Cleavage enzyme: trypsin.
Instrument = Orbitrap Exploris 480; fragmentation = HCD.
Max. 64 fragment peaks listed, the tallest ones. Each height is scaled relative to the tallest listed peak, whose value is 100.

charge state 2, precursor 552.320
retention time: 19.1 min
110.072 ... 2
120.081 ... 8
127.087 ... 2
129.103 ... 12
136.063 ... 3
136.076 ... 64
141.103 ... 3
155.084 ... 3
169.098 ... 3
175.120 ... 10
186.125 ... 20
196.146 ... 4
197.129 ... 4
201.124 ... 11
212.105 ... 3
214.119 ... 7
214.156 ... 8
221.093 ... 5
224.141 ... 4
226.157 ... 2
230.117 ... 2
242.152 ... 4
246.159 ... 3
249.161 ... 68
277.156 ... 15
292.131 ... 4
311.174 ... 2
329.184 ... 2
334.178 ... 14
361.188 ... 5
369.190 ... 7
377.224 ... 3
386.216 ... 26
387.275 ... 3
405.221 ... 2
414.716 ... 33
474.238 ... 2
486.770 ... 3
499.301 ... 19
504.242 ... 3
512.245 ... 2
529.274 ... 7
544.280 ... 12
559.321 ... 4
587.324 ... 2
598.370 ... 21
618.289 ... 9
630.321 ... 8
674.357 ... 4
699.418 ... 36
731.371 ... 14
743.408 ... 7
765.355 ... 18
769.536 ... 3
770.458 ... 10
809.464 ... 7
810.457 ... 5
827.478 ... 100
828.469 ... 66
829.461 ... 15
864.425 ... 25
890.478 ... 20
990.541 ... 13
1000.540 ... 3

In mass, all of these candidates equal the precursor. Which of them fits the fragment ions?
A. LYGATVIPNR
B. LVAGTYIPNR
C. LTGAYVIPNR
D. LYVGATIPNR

Answer: A

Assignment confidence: 99%
Peak annotations: 136.076 [Imm-Y], 175.120 [y1], 201.124 [internal TV], 212.105 [internal PN], 221.093 [internal YG], 249.161 [a2], 277.156 [b2], 292.131 [internal YGA], 329.184 [internal GATV], 334.178 [b3], 369.190 [y3-NH3], 386.216 [y3], 486.770 [y9-H2O++], 499.301 [y4], 587.324 [b6-H2O], 598.370 [y5], 699.418 [y6], 770.458 [y7], 809.464 [y8-H2O], 810.457 [y8-NH3], 827.478 [y8], 990.541 [y9]
Probably mixed in: QIVFNEEAR/2 at m/z 553.29, with 242.152 [b2], 246.159 [y2], 504.242 [y4], 618.289 [y5], 731.371 [b6], 765.355 [y6], 864.425 [y7]